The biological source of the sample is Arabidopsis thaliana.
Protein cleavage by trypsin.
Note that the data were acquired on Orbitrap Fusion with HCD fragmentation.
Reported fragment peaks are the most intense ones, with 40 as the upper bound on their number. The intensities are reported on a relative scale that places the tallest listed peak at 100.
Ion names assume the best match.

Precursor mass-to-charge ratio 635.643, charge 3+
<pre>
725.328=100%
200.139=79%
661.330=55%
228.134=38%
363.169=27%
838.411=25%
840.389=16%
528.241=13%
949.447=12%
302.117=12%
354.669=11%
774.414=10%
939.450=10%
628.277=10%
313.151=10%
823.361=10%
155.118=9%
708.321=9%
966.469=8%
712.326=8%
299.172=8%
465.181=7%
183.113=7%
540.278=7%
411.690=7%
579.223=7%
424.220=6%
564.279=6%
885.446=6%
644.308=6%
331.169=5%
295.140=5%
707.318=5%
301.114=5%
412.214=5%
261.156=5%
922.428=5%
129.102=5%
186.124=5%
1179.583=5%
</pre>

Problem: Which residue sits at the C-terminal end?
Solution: The residue is lysine (K).

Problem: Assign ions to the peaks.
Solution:
129.10 → y1-18
200.14 → a2
228.13 → b2
261.16 → y2
295.14 → int NPT-18
299.17 → b3
301.11 → int ADN
302.12 → int PGM(ox)
313.15 → int NPT
331.17 → y6-64^2
363.17 → y6^2
424.22 → y3
465.18 → int PGM(ox)Y
528.24 → b5
540.28 → int PTNVQ
564.28 → y5-64
579.22 → int PGM(ox)YN
628.28 → y5
661.33 → y6-64
725.33 → y6
774.41 → y7-64
823.36 → b8-17
838.41 → y7
840.39 → b8
922.43 → b9-17
939.45 → b9
949.45 → y8-17
966.47 → y8
1179.58 → y10

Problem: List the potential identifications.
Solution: NIADNPTNVQLPGM(ox)YNK
How sure: near certain, 98%
Lower-ranked matches: none

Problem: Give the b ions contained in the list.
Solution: b2, b3, b5, b8 and b9.

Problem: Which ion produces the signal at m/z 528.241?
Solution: It is b5 at m/z 528.241: the first 5 residues (NIADN), charge 1+.